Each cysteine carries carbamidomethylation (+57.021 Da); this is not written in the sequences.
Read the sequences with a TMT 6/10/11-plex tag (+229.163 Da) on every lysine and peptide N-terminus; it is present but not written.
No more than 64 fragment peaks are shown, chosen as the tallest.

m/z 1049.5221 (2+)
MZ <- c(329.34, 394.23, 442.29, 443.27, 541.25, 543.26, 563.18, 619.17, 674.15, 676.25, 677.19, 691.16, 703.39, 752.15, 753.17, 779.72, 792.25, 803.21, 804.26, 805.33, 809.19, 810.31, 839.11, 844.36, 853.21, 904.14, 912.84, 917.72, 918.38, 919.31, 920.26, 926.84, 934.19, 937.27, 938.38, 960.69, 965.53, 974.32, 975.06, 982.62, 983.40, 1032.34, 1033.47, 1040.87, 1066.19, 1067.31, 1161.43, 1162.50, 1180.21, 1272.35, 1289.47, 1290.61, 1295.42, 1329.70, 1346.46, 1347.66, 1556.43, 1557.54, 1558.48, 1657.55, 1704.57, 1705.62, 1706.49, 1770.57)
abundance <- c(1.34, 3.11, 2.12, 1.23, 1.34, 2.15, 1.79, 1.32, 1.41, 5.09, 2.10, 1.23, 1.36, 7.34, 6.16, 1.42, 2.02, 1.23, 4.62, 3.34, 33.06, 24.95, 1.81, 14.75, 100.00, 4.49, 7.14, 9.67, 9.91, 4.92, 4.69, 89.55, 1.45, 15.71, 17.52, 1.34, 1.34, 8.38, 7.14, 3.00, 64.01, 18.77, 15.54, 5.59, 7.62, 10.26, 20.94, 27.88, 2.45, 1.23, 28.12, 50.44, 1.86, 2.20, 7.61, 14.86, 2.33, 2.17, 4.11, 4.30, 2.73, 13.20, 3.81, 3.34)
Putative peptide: VLTCTDLEQGPNFFLD
Certainty: near certain, 99%
Elemental formula: C91[13C]4H145N20[15N]O30S; Monoisotopic mass: 2097.0291 Da; Share of listed intensity explained: 23%; Bond coverage: 8 of 15; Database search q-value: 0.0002; Protein match: CYFIP-related Rac1 interactor B (Cyrib, Q921M7); Protein positions: 7-22; Organism: Mus musculus; Neutral mass: 2097.030 Da; Order not fixed by the main ion series: V1-L2, C4-T5, D6-L7, P11-F13, F14-D16
Interpreted peaks: {"b2": 442.29, "b3": 543.26, "y6": 752.15, "y7-NH3": 792.25, "b5": 804.26, "y7": 809.19, "y8": 937.27, "b7": 1032.34, "b7 M+1": 1033.47, "y9": 1066.19, "b8": 1161.43, "b9": 1289.47, "b10": 1346.46, "b13": 1704.57}

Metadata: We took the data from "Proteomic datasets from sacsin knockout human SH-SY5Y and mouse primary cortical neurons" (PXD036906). The sample was sourced from Mus musculus. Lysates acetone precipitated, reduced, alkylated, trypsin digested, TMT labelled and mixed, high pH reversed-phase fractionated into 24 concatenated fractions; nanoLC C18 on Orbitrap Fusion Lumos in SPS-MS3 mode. The proteins underwent trypsin digestion. The fragmentation method was CID. Fragment m/z values are accurate only to about 0.5.